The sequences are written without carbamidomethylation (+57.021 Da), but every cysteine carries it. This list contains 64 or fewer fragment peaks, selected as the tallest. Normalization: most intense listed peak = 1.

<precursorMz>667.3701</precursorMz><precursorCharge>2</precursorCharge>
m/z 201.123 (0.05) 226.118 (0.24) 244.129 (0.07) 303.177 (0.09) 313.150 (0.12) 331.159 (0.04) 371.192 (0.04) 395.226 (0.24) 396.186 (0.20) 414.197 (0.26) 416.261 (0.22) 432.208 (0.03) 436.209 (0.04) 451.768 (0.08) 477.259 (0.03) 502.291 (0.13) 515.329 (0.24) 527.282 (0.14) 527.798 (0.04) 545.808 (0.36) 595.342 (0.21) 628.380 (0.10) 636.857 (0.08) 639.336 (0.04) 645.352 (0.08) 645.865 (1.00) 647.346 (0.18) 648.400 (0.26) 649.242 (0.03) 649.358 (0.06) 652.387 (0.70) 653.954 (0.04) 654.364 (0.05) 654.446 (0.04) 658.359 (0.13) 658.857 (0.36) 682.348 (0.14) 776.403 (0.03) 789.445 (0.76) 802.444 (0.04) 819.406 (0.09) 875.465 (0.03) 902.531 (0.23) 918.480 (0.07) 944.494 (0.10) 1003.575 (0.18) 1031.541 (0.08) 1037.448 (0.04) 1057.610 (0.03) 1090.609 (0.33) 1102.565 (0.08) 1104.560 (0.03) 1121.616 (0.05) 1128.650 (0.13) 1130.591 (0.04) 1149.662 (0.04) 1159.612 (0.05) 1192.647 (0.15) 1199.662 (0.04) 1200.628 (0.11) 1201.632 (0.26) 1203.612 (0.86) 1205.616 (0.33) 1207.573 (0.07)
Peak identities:
  303.177 y2 +QR
  416.261 y3 +L
  515.329 y4 +V
  652.387 y5 +H
  789.445 y6 +H
  395.226 y6^2
  902.531 y7 +L
  451.768 y7^2
  1003.575 y8 +T
  502.291 y8^2
  1090.609 y9 +S
  545.808 y9^2
  595.342 y10^2 +V
  244.129 b2 +(carb)-TV
  331.159 b3 +S
  432.208 b4 +T
  682.348 b6 +LH
  819.406 b7 +H
  918.480 b8 +V
  1159.612 b10 +LQ
  226.118 b2-H2O
  313.150 b3-H2O
  414.197 b4-H2O
  527.282 b5-H2O
  658.359 p-H2O^2
  658.857 p-NH3^2
Match: (carb)-TVSTLHHVLQR
Probability correct: 99%
Elemental formula: C57H96N20O17 | Monoisotopic mass: 1332.7262 Da | Precursor error: -0.4 ppm | Share of listed intensity explained: 53% | Backbone bonds with an ion: 10 of 10 | Species: Homo sapiens | Residues the ladder does not order: none

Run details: Species: Homo sapiens. BT-474 cell lysates digested; full proteome fractionated by hydrophilic strong anion exchange (24 fractions) and phosphopeptides enriched and fractionated (4 fractions); LC-MS/MS on a Q Exactive. Experimental condition: strain: BT-474; material: cultured breast cancer cells; extract: full proteome, hydrophilic strong anion exchange fractionation; fraction: 1. Protein digestion was performed with trypsin. Spectra were acquired by HCD fragmentation.